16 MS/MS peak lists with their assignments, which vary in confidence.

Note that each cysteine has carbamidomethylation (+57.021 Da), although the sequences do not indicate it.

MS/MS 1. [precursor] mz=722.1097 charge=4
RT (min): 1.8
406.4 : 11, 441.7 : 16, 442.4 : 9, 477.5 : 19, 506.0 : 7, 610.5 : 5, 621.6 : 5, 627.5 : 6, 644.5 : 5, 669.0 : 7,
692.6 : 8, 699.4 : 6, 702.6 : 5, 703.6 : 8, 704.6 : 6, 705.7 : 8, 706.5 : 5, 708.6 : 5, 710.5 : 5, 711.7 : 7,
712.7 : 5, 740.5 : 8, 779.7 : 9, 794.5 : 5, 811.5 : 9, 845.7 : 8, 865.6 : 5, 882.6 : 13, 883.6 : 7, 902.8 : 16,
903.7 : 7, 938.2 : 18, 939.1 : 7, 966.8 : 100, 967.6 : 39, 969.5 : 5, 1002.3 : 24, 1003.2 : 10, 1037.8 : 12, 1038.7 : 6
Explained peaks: y14(2+) at 779.7, y16(2+) +DM at 902.8, y17(2+) +A at 938.2, y18(2+) +G at 966.8, y19(2+) +A at 1002.3, y20(2+) +A at 1037.8, b6 at 627.5, b7 +I at 740.5, b8 +A at 811.5, b8(2+) at 406.4, b9 +A at 882.6, b10(2+) +A at 477.5, b8-17 at 794.5, b9-17 at 865.6, b9 isotope at 883.6
Call: VNNIGEIAAAGADMFVAGSAIFDKPDYK via the M+1 peak
Match confidence: 90%

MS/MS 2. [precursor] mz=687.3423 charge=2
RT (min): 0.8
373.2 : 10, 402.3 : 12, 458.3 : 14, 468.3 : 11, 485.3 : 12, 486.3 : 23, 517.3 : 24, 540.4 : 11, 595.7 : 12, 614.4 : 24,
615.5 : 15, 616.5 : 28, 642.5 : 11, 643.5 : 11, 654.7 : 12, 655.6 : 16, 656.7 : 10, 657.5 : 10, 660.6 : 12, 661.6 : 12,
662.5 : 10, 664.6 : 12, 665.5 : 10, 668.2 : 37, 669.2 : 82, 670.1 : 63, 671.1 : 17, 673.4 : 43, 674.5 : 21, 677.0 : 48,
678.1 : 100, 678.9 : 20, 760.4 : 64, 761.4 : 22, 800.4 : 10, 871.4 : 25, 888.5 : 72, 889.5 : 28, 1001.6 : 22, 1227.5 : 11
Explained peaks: y4 at 402.3, y5 +D at 517.3, y6 +V at 616.5, y7 +G at 673.4, y8 +S at 760.4, y9 +Q at 888.5, y10 +I at 1001.6, b4 at 373.2, b5 +I at 486.3, b6 +Q at 614.4, b13 at 1227.5, y9-17 at 871.4, b5-18 at 468.3, a5 at 458.3, precursor-18(2+) at 678.1, y7 isotope at 674.5, y8 isotope at 761.4, y9 isotope at 889.5
Call: AGDQ[Deamidated]IQSGVDAAIK
Match confidence: 95%

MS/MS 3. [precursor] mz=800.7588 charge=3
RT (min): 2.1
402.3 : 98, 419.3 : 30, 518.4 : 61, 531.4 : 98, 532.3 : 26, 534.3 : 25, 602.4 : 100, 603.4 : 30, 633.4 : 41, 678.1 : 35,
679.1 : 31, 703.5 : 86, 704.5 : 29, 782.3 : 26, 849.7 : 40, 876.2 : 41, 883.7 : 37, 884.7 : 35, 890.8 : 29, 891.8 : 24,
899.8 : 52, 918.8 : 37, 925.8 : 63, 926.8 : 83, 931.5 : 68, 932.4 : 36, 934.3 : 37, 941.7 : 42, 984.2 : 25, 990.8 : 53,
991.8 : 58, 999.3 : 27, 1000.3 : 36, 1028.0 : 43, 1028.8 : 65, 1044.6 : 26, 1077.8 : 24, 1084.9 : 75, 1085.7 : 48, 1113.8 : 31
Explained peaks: y4 at 402.3, y5 +E at 531.4, y6 +A at 602.4, y7 +T at 703.5, y19(2+) at 991.8, b4 at 419.3, b5 +V at 518.4, b6 +D at 633.4, b16(2+) at 849.7, b19(2+) +TAE at 1000.3, b20(2+) +G at 1028.8, b22(2+) +IG at 1113.8, b18-18(2+) at 926.8, y9 or b9 at 931.5, y10 or b10 at 1044.6, y5 isotope at 532.3, y6 isotope at 603.4, y7 isotope at 704.5
Call: ATFVVDP[Oxidation]QGIIQAIEVTAEGIGR
Match confidence: 30%

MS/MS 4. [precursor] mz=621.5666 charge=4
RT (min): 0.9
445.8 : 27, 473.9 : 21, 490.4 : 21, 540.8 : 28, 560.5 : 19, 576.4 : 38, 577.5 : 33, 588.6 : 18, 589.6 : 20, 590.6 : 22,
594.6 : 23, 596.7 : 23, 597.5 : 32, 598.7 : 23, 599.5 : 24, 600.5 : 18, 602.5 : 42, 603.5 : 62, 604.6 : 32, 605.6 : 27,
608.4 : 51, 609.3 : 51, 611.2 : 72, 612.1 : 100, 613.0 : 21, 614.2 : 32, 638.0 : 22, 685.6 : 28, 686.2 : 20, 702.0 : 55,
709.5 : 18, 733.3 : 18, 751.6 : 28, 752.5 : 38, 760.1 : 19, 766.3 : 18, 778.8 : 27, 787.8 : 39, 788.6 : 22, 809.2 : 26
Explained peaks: y13(2+) at 702.0, y14(2+) +T at 752.5, y15(2+) +A at 787.8, b12(2+) at 540.8
Call: APVAAPSQSVATGAVNDIHTSPYTK via the M+1 peak
Match confidence: 70%
Other contenders: APVAAPSQSVATGAVNEIHTSPYSK via the M+1 peak 20%

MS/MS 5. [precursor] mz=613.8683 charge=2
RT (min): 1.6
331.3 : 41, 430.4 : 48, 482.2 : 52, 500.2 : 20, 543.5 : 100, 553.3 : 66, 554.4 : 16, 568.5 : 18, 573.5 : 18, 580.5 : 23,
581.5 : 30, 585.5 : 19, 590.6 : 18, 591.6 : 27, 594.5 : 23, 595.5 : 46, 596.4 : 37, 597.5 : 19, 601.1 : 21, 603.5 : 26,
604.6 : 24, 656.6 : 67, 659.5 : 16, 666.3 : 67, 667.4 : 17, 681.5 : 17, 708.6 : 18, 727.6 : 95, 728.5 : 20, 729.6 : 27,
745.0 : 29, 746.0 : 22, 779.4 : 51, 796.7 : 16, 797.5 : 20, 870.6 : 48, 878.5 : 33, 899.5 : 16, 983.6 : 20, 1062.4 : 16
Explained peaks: y3 +ALK at 331.3, y4 +V at 430.4, y5 +L at 543.5, y6 +L at 656.6, y7 +A at 727.6, y8 +E[Methyl] at 870.6, y9 +L at 983.6, b4 at 500.2, b7 +ALL at 797.5, b4-18 at 482.2, b5-18 at 553.3, b8-18 at 878.5, b5-18 isotope at 554.4, y7 isotope at 728.5
Call: ENLE[Methyl]ALLVALK
Match confidence: 90%

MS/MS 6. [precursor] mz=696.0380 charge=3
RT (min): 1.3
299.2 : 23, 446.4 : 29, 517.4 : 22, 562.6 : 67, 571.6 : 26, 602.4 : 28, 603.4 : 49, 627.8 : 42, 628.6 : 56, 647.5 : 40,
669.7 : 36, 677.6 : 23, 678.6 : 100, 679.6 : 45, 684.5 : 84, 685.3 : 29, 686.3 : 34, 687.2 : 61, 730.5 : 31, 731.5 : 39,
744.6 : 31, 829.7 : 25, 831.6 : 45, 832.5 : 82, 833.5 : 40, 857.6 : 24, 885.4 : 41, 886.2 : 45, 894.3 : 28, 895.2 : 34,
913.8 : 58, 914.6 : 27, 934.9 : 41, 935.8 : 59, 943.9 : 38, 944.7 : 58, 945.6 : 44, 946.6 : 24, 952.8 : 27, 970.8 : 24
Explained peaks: y5 at 603.4, y6 +Q at 731.5, y7 +T at 832.5, y8 +L at 945.6, y13(2+) at 730.5, y16(2+) +INT at 894.3, b3 +AQV at 299.2, b11(2+) at 571.6, b12(2+) +L at 627.8, b13(2+) +T at 678.6, b17(2+) at 913.8, b18(2+) +N at 970.8, b11-18(2+) at 562.6, b13-18(2+) at 669.7, y7 isotope at 833.5, y8 isotope at 946.6
Call: AQVINTNSLSLLTQNN[Deamidated]LNK
Match confidence: 55%
Other contenders: AQVINTN[Deamidated]SLSLITQNNINK 10%; AQVINTNSLSLITQN[Deamidated]NINK 10%; AQVINTNSLSLITQNN[Deamidated]INK 5%

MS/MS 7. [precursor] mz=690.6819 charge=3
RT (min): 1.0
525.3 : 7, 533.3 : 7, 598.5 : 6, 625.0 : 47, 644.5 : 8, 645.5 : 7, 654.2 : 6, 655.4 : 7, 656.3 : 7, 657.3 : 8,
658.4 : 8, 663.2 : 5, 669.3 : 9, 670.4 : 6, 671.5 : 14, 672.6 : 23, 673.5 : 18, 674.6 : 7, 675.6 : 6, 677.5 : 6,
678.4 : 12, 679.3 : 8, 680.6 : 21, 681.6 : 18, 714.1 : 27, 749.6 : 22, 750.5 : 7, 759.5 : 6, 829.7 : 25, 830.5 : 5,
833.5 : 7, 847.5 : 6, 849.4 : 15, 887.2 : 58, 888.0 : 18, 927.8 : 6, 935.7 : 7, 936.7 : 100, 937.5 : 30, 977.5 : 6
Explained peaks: y5 at 598.5, y6 +A at 669.3, y12(2+) at 656.3, y13(2+) +N[Deamidated] at 714.1, y14(2+) +A at 749.6, y15(2+) +C at 829.7, y17(2+) +VD at 936.7, y17(3+) at 625.0, b6 or b12(2+) at 644.5, y16(2+) or b9 at 887.2
Call: VVVDCAN[Deamidated]GATYHIAPNVLR
Match confidence: 65%

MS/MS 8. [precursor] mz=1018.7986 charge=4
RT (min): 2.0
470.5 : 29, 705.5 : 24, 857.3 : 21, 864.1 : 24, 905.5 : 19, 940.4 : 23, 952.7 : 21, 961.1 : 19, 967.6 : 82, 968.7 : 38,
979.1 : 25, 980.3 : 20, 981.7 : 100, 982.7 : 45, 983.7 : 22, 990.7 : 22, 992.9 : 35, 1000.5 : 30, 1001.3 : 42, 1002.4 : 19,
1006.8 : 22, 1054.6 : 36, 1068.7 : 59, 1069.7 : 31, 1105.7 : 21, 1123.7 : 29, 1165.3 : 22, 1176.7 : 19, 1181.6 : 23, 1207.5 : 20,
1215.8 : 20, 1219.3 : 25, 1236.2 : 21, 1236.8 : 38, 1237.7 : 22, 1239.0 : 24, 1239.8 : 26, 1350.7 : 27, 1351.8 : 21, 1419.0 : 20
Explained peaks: y4 at 470.5, y9 at 981.7, y10 +S at 1068.7, y11 +I at 1181.6, y17(2+) at 864.1, y19(2+) +TE at 979.1, y27(2+) at 1419.0, b12 at 1123.7, b13 +L at 1236.8, b14 +N at 1350.7, b10-18 at 905.5, b12-18 at 1105.7, y9 isotope at 982.7, y10 isotope at 1069.7, b14 isotope at 1351.8
Call: EVPEAIVGAGTVLNPQQLAEVTEAGAQFAISPGLTE[Methyl]PLLK
Match confidence: 25%
Other contenders: EVPEAIVGAGTVLNPQQLAEVTE[Methyl]AGAQFAISPGLTEPLLK 10%

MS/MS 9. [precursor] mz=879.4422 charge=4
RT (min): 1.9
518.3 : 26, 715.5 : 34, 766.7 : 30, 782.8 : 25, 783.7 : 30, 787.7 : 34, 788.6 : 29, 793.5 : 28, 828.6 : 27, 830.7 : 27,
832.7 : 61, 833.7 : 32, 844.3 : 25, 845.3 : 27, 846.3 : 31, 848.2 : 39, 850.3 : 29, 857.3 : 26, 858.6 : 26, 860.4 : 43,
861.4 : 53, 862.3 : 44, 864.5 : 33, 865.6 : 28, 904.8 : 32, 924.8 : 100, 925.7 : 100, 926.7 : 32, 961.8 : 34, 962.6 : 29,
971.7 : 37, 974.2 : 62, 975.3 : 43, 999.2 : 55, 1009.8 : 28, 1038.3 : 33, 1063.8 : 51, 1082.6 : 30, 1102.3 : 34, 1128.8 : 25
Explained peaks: y8 at 860.4, y23(3+) at 844.3, b10 at 1082.6, b15(2+) at 832.7, b16(2+) +G at 861.4, b17(2+) +S at 904.8
Call: ALDHQDVFGVLLQQVGSMGEIHDYSALISELK via the M+2 peak
Match confidence: 50%
Other contenders: ALDHQDVFGVLLQ[Deamidated]QVGSMGEIHDYSALISELK via the M+1 peak 20%; ALDHQDVFGVLLQQ[Deamidated]VGSMGEIHDYSALISELK via the M+1 peak 15%

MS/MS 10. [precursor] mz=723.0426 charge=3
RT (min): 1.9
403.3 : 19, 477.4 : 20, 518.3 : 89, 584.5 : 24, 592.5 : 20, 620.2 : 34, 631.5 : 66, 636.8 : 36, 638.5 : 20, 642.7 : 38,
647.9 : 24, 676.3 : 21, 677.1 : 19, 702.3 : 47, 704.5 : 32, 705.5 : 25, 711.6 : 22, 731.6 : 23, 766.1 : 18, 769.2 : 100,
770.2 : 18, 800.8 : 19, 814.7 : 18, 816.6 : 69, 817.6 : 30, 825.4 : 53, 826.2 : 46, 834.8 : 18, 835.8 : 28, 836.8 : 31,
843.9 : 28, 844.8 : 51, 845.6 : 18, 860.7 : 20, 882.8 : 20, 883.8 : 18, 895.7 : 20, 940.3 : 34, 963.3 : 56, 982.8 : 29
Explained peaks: y3 +LDR at 403.3, y4 +D at 518.3, y5 +L at 631.5, y6 +A at 702.3, y7 +N at 816.6, y11(2+) at 636.8, y18(2+) at 963.3, b6 at 638.5, b9 +GSL at 895.7, b11(2+) +E[Methyl]E at 584.5, b12(2+) +A at 620.2, b15(2+) +LNA at 769.2, b16(2+) +L at 825.4, y7 isotope at 817.6
Call: EIPQVAGSLE[Methyl]EALNALDLDR
Match confidence: 20%
Other contenders: EIPQVAGSLEE[Methyl]ALNALDLDR 20%

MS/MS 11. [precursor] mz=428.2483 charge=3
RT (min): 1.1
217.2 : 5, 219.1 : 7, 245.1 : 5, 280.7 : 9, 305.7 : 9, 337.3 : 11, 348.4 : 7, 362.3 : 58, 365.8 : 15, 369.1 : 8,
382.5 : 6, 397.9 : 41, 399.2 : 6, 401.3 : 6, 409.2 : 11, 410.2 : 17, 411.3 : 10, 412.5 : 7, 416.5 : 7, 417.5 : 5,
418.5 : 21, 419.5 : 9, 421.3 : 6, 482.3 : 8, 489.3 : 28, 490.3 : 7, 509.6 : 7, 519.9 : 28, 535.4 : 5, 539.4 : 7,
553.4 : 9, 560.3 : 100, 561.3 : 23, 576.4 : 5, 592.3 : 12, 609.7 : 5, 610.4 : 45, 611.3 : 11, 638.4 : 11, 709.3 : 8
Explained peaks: y4 at 489.3, y5 +A at 560.3, y5(2+) at 280.7, y6(2+) +I at 337.3, y7(2+) +G at 365.8, y8(2+) +A at 401.3, b5 at 482.3, b6 +A at 553.4, b7 +G at 610.4, b7(2+) at 305.7, b8(2+) +I at 362.3, b9(2+) +A at 397.9, y12-18(2+) at 576.4, b7-18 at 592.3, y4 isotope at 490.3, y5 isotope at 561.3, b7 isotope at 611.3
Call: [Acetyl]-AILAAAGIAENVK
Match confidence: 75%

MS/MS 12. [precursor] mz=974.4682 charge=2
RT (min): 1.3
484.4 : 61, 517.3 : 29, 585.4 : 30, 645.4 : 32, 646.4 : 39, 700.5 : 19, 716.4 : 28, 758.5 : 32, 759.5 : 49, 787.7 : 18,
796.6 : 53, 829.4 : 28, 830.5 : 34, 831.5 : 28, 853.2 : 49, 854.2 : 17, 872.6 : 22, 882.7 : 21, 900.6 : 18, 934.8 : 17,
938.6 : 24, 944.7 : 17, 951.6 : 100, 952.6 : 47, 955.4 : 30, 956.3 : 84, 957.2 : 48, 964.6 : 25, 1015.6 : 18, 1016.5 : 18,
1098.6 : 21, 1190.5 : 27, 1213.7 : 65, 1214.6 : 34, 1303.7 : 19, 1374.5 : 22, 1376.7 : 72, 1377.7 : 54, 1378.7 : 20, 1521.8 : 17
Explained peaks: y4 at 517.3, y5 +Q at 645.4, y6 +L at 758.5, y7 +A at 829.4, y8 +A at 900.6, y9 +D at 1015.6, y12 +DDQ[Deamidated] at 1374.5, y13 +F at 1521.8, y15(2+) +LE at 882.7, b11 at 1190.5, b12 +L at 1303.7
Call: ALLEFDDQ[Deamidated]DAALQNDIR
Match confidence: 90%

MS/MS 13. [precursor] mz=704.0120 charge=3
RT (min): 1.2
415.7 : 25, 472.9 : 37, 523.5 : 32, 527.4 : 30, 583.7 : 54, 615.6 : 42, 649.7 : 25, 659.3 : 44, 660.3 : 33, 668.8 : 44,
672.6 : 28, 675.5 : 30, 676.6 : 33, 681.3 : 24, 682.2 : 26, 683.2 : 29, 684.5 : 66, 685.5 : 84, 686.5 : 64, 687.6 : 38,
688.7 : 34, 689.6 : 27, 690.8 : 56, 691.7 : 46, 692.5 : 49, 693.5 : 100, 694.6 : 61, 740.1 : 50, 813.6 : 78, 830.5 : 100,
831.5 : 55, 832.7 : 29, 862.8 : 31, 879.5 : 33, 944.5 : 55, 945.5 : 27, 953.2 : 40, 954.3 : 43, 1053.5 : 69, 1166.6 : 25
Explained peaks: y7 at 830.5, y7(2+) at 415.7, y8 +N at 944.5, y8(2+) at 472.9, b8 at 954.3, b9 +V at 1053.5, b9(2+) at 527.4, b10 +L at 1166.6, b10(2+) at 583.7, b13(2+) +NPT at 740.1, y7 isotope at 831.5, y8 isotope at 945.5
Call: VGYINDQ[Deamidated]YVLNPTQDELK
Match confidence: 45%
Other contenders: VGYIN[Deamidated]DQYVLNPTQDELK 40%

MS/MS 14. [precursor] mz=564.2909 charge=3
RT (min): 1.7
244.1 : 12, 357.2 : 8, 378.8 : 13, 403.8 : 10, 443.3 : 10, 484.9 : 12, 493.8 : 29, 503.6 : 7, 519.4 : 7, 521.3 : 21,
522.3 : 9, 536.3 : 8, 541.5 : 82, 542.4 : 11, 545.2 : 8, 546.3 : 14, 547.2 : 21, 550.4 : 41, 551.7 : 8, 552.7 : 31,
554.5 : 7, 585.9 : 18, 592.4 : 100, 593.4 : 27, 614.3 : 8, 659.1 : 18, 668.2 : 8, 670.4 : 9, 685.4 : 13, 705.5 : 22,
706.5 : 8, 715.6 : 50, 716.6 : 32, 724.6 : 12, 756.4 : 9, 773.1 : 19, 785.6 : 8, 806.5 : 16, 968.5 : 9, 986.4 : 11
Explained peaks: y4 at 521.3, y5 +A at 592.4, y6 +L at 705.5, y7 +T at 806.5, y7(2+) at 403.8, y9(2+) +AE at 503.6, y12(2+) +NE[Methyl]A at 668.2, y13(2+) +L at 724.6, b2 +NE at 244.1, b3 +L at 357.2, b5 +NE[Methyl] at 614.3, b6 +A at 685.4, b7 +A at 756.4, b7(2+) at 378.8, b8(2+) +E at 443.3, b9 +T at 986.4, b9(2+) at 493.8, b10(2+) +L at 550.4, b11(2+) +A at 585.9, b14(2+) +NFL at 773.1, y12-18(2+) at 659.1, b9-18 at 968.5, b9-18(2+) at 484.9, b10-18(2+) at 541.5, y4 isotope at 522.3, y5 isotope at 593.4, y6 isotope at 706.5
Call: NELNE[Methyl]AAETLANFLK
Match confidence: 80%

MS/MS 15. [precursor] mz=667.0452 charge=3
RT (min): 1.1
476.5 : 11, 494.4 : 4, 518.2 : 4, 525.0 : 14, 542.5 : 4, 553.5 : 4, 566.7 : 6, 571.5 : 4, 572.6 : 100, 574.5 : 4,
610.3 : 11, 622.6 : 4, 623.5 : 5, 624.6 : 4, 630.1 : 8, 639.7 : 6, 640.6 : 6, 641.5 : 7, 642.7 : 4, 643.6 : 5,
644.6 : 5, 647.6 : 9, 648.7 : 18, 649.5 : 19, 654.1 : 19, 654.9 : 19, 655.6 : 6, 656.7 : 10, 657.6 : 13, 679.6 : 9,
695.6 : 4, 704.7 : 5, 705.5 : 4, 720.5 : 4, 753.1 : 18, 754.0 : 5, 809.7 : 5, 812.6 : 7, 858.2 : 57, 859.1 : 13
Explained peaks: y8 at 720.5, y13(2+) at 630.1, y14(2+) +V at 679.6, y15(2+) +F at 753.1, y16(2+) +L at 809.7, y17(2+) +P at 858.2, y17(3+) at 572.6, y18(3+) +L at 610.3, b5 at 494.4, b6 +F at 641.5
Call: LGLPLFVKPANQGSSVGVSK via the M+1 peak
Match confidence: 60%
Other contenders: LGLPLFVKPAN[Deamidated]QGSSVGVSK 10%; LGLPLFVKPANQ[Deamidated]GSSVGVSK 5%

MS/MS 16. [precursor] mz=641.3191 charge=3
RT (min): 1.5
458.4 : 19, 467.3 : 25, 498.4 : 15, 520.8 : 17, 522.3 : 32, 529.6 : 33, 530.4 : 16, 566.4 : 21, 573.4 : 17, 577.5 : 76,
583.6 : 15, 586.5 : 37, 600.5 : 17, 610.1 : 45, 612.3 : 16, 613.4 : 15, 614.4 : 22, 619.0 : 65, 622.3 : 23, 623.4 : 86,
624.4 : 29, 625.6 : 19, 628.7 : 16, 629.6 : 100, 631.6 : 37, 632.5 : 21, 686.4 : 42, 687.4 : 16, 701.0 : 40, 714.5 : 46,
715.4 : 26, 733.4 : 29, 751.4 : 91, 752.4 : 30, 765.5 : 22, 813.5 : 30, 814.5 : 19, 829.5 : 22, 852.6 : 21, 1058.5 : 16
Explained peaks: y4 at 522.3, y5 +T at 623.4, y6 +Q at 751.4, y10(2+) at 619.0, b5 at 573.4, b6 +I at 686.4, b7 +E[Methyl] at 829.5, b9 +QT at 1058.5, b9(2+) at 529.6, b10(2+) +L at 586.5, b12(2+) +QT at 701.0, y6-18 at 733.4, y14-18(2+) at 852.6, b9-18(2+) at 520.8, b10-18(2+) at 577.5, b13-18(2+) at 765.5, y5 isotope at 624.4, b6 isotope at 687.4, y6 isotope at 752.4
Call: LSDQEIE[Methyl]QTLQTFEAR
Match confidence: 40%

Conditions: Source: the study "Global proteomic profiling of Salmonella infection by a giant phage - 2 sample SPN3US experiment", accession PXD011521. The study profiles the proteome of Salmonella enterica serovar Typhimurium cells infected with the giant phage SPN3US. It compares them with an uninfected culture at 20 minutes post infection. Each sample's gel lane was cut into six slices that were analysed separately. Proteolytic enzyme: trypsin. Measured on LTQ Orbitrap Velos. Fragment tolerance: 0.5 m/z.